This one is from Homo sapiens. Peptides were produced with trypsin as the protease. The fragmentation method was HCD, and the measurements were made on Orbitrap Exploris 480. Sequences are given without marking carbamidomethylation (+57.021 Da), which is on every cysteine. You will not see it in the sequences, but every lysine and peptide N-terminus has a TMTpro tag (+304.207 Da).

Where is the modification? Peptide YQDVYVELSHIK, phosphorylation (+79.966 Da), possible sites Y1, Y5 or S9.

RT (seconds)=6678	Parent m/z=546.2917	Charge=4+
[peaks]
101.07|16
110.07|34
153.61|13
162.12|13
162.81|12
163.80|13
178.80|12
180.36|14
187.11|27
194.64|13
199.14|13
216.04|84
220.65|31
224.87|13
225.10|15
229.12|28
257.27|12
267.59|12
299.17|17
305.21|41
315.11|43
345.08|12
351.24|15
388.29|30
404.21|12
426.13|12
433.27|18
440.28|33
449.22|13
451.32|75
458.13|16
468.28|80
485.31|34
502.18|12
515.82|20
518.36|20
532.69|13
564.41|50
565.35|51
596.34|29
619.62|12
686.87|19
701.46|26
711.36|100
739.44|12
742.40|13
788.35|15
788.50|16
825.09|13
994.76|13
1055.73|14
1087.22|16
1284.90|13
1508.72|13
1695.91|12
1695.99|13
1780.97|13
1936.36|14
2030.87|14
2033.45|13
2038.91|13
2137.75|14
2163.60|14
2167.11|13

Site = Y5; peptide = YQDVY(ph)VELSHIK. Putting the modification on Y5 matches b1 at 468.28, b2 at 596.34 and b3 at 711.36; putting it on Y1 does not. There is a fit between y6^2 at 515.82, y7^2 at 565.35 and y4 at 788.50 and Y5, and none between y6^2 at 515.82, y7^2 at 565.35 and y4 at 788.50 and S9.

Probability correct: 99%
Assignments: {"imm. Q": 101.07, "imm. H": 110.07, "imm. Y(ph)": 216.04, "tag ion": 305.21, "y3^2": 351.24, "a1": 440.28, "y1": 451.32, "internal DVY(ph)": 458.13, "b1": 468.28, "y6^2": 515.82, "y2": 564.41, "y7^2": 565.35, "b2": 596.34, "y8^2": 686.87, "y3": 701.46, "b3": 711.36, "y4": 788.50}